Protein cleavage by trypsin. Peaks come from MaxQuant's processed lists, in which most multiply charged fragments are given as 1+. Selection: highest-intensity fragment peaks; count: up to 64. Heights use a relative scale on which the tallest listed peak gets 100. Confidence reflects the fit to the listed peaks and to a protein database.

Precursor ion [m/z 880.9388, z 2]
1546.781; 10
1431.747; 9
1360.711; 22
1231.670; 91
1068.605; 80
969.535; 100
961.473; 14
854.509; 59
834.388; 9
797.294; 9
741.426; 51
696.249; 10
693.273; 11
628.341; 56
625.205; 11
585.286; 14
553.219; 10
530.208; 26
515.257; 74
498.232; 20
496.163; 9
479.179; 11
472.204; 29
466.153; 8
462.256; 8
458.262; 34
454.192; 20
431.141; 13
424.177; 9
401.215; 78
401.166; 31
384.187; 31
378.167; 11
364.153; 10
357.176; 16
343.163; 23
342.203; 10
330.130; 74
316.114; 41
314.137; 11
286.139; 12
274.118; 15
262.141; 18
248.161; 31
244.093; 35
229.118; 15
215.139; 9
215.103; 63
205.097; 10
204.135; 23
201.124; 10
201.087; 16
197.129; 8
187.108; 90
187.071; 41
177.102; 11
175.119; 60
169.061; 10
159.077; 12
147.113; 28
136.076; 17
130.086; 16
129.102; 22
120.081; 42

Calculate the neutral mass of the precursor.
First m/z − 1.00728, then × 2: 1759.863 Da.

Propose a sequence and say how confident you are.
DVDAEYVDLLLNPER
Confidence: very high

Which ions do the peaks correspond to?
175.119 is y(1); 401.215 is y(3); 515.257 is y(4); 628.341 is y(5); 741.426 is y(6); 854.509 is y(7); 969.535 is y(8); 1068.605 is y(9); 1231.670 is y(10); 1360.711 is y(11); 1431.747 is y(12); 1546.781 is y(13); 215.103 is b(2); 330.130 is b(3); 401.166 is b(4); 530.208 is b(5); 693.273 is b(6); 384.187 is y(3)-NH3; 498.232 is y(4)-NH3; 187.108 is a(2); 159.077 is int(DA-CO); 187.071 is int(DA); 201.087 is int(AE); 201.124 is int(DL-CO); 229.118 is int(DL); 286.139 is int(VDA); 316.114 is int(DAE); 342.203 is int(DLL); 364.153 is int(AEY); 378.167 is int(YVD); 479.179 is int(DAEY); 136.076 is Y immonium

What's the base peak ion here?
The ion at m/z 969.535 is y(8), corresponding to the last 8 residues (DLLLNPER), charge 1+.